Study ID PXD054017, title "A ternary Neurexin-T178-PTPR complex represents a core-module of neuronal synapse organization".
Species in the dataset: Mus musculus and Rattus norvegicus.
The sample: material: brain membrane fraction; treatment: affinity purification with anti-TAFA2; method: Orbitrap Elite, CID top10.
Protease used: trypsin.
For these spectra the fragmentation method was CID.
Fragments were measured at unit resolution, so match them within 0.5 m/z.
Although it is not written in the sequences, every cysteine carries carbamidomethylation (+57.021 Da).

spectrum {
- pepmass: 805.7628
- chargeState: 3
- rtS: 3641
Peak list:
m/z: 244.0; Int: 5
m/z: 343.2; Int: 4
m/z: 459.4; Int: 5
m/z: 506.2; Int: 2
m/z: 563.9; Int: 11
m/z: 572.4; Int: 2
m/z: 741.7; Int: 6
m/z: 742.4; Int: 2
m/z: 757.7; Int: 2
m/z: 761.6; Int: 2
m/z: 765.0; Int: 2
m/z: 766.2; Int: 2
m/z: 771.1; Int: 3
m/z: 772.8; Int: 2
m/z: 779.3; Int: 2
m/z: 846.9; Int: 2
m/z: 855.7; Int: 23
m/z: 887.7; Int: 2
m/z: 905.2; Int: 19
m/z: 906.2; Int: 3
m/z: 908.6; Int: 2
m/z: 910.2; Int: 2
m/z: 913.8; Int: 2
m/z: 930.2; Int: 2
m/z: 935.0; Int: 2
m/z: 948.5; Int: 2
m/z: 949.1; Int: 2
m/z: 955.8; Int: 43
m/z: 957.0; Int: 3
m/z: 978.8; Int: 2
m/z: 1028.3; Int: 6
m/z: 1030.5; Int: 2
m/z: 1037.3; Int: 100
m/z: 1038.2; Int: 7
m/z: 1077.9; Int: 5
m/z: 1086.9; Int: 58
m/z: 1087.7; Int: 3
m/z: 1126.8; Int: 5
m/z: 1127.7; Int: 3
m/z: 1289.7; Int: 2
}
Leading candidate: DQVYTVNLNEIPQTEVIPSKK (90%)
Modifications: none
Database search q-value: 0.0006
Species: Mus musculus
Residues whose order the peaks leave open: D1-Q2, N7-I11, P12-V16, P18-K21
Identified fragments: b(2) at 244.0, b(3) at 343.2, y(4) at 459.4, b(4) at 506.2, y(10)^2+ at 563.9, y(5) at 572.4, y(15)^2+ at 855.7, y(16)^2+ at 905.2, y(17)^2+ at 955.8, y(18)^2+ at 1037.3, y(19)-H2O^2+ at 1077.9, y(19)^2+ at 1086.9, y(10) at 1126.8, y(10) M+1 at 1127.7, b(11) at 1289.7